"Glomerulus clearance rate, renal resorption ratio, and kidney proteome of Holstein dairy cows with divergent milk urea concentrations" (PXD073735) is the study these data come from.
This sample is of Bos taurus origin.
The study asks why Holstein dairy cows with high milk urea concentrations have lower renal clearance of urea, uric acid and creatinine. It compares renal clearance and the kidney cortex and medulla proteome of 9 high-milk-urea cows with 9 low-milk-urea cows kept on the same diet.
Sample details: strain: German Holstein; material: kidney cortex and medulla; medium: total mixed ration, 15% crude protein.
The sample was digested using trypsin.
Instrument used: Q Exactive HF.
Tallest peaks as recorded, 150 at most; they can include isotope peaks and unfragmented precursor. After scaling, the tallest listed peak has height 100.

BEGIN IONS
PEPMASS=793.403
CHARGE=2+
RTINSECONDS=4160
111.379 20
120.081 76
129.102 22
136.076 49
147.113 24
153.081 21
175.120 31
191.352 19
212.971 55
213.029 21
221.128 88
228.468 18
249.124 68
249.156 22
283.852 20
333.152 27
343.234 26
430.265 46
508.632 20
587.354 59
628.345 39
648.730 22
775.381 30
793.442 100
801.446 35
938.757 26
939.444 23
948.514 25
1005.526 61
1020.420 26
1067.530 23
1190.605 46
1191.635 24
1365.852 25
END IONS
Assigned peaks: y1 +K = 147.11 | y3 +PV = 343.23 | y4 +S = 430.27 | y8 = 801.45 | y9 +F = 948.51 | y10 +G = 1005.53 | y12 +GQ = 1190.61 | b2 +TF = 249.12 | y1-H2O = 129.10 | a2 = 221.13 | imm. F = 120.08
Peptide matches:
  TFFGQGFSQGVSPVK	99%
Mods: none; Chemical formula: C74H108N18O21; Share of listed intensity explained: 42%; Cleavages seen: 8 of 14; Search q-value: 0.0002; Taxon: Bos taurus; Stretches of unproven order: T1-F2, G4-Q5, S8-V11, P13-V14